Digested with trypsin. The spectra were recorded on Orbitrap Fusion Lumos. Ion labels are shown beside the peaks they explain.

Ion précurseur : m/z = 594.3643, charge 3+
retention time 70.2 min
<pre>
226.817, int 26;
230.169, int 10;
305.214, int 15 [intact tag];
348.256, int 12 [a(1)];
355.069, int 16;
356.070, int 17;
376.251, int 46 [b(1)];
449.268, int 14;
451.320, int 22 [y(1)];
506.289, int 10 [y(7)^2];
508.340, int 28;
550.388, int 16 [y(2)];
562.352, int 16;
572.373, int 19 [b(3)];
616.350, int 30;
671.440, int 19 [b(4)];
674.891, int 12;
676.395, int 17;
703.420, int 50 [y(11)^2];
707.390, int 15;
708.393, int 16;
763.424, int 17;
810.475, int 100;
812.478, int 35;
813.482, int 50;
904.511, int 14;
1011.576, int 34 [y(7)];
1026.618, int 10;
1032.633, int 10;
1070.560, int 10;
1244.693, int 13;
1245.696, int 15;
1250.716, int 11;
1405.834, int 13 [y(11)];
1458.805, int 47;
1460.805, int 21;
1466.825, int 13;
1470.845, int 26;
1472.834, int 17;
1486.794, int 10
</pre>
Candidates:
- [TMTpro]-APVVVPAGVDVK[TMTpro] with a sodium ion in place of a proton (+21.982 Da) (unlocalised): 0.90